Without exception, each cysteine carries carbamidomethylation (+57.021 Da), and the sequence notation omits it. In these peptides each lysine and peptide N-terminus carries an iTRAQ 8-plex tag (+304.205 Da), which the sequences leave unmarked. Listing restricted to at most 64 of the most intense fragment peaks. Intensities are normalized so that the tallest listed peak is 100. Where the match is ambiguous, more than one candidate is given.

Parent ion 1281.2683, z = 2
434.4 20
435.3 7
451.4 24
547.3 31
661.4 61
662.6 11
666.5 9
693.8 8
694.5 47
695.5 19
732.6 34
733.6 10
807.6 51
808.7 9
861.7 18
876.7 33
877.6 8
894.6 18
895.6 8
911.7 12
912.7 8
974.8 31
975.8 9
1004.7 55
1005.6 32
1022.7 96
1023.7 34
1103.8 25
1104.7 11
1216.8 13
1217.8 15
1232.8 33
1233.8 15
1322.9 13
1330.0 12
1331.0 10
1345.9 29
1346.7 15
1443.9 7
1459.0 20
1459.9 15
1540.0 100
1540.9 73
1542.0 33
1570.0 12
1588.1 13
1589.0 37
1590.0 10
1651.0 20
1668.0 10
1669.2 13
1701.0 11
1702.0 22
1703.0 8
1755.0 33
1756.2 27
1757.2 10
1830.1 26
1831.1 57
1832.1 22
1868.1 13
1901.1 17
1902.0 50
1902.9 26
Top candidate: EIFLSQPILLELEAPLK, 99%
Modifications: only the fixed ones | Molecular formula: C107[13C]14H201N25[15N]2O32 | Theoretical neutral mass: 2560.5341 Da | Error: -4.7 ppm | Bond coverage: 13 of 16 | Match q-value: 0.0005 | Order not shown by the fragments: E1-I2, P7-I8, P15-L16
Fragment matches:
- y1+, 451.4
- y3+, 661.4
- y4+, 732.6
- y5+, 861.7
- y6+, 974.8
- y7+, 1103.8
- y8+, 1216.8
- y9+, 1330.0
- y11+, 1540.0
- y12+, 1668.0
- y13+, 1755.0
- y14+, 1868.1
- b2+, 547.3
- b3+, 694.5
- b4+, 807.6
- b5+, 894.6
- b6+, 1022.7
- b8+, 1232.8
- b9+, 1345.9
- b10+, 1459.0
- b11+, 1588.1
- b12+, 1701.0
- b13+, 1830.1
- b14+, 1901.1
- y12-NH3+, 1651.0
- b5-H2O+, 876.7
- b6-H2O+, 1004.7
- b11-H2O+, 1570.0
- a3+, 666.5
- b1+ or y1-NH3+, 434.4
- y3+ 13C, 662.6
- b3+ 13C, 695.5
- y4+ 13C, 733.6
- b4+ 13C, 808.7
- b5+ 13C, 895.6
- y6+ 13C, 975.8
- b6-H2O+ 13C, 1005.6
- b6+ 13C, 1023.7
- y7+ 13C, 1104.7
- b8+ 13C, 1233.8
- y9+ 13C, 1331.0
- b9+ 13C, 1346.7
- b10+ 13C, 1459.9
- y11+ 13C, 1540.9
- y13+ 13C, 1756.2

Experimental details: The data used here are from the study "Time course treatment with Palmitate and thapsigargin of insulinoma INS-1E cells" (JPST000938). The sample under study is from Rattus rattus. The sample: material: INS-1E insulinoma cells; strain: INS-1E. The enzyme used for digestion was trypsin. Instrument used: LTQ Orbitrap Velos. Fragmentation used: CID. Fragment masses are of low resolution, good to about 0.5 m/z.